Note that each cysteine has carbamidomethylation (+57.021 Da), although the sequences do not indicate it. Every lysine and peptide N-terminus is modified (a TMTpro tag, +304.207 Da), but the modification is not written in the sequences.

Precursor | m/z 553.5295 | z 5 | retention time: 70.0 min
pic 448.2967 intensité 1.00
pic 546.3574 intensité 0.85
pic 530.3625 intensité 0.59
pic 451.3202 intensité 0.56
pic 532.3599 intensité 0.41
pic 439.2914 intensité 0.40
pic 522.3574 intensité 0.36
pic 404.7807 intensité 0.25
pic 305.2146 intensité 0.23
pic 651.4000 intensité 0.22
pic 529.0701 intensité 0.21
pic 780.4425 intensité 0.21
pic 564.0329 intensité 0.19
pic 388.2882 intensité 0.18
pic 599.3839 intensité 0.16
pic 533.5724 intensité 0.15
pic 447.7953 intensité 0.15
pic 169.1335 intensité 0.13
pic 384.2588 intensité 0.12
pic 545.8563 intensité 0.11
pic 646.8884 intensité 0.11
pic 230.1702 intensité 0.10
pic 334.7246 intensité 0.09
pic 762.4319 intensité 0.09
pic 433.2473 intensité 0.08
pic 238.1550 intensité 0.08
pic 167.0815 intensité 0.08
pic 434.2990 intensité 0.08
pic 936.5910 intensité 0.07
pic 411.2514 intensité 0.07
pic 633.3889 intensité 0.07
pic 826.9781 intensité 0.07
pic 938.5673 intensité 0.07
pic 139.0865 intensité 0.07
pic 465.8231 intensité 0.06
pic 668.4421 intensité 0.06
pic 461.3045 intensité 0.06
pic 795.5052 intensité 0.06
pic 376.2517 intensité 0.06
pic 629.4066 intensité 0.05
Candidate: AKSPVPKS(+79.97)PVEEAK
Est. probability: 0.90
Alternatives: AKS(+79.97)PVPKSPVEEAK (prob. 0.05)
The fragments leave the site open.
Calculated mass: 2762.6090 Da | Error: +0.8 ppm | From protein: Neurofilament medium polypeptide (NEFM, P07197) | Precursor neutral mass: 2762.611 Da | Residues whose order the peaks leave open: P4-V5, P6-V10
Explained peaks under the best match:
pic 448.2967 intensité 1.00 "b3++"
pic 546.3574 intensité 0.85 "b5++"
pic 530.3625 intensité 0.59 "int PK"
pic 451.3202 intensité 0.56 "y1"
pic 532.3599 intensité 0.41 "?"
pic 439.2914 intensité 0.40 "b3-H2O++"
pic 522.3574 intensité 0.36 "y2"
pic 404.7807 intensité 0.25 "b2++"
pic 305.2146 intensité 0.23 "intact tag"
pic 651.4000 intensité 0.22 "y3"
pic 529.0701 intensité 0.21 "?"
pic 780.4425 intensité 0.21 "y4"
pic 564.0329 intensité 0.19 "?"
pic 388.2882 intensité 0.18 "?"
pic 599.3839 intensité 0.16 "?"
pic 533.5724 intensité 0.15 "?"
pic 447.7953 intensité 0.15 "?"
pic 169.1335 intensité 0.13 "?"
pic 384.2588 intensité 0.12 "?"
pic 545.8563 intensité 0.11 "?"
pic 646.8884 intensité 0.11 "?"
pic 230.1702 intensité 0.10 "?"
pic 334.7246 intensité 0.09 "?"
pic 762.4319 intensité 0.09 "y4-H2O"
pic 433.2473 intensité 0.08 "?"
pic 238.1550 intensité 0.08 "?"
pic 167.0815 intensité 0.08 "?"
pic 434.2990 intensité 0.08 "?"
pic 936.5910 intensité 0.07 "?"
pic 411.2514 intensité 0.07 "?"
pic 633.3889 intensité 0.07 "y3-H2O"
pic 826.9781 intensité 0.07 "?"
pic 938.5673 intensité 0.07 "?"
pic 139.0865 intensité 0.07 "?"
pic 465.8231 intensité 0.06 "?"
pic 668.4421 intensité 0.06 "?"
pic 461.3045 intensité 0.06 "?"
pic 795.5052 intensité 0.06 "?"
pic 376.2517 intensité 0.06 "b1"
pic 629.4066 intensité 0.05 "?"

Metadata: Species: Homo sapiens. Enzyme: trypsin. Fragmentation by HCD; spectra measured on Orbitrap Fusion Lumos.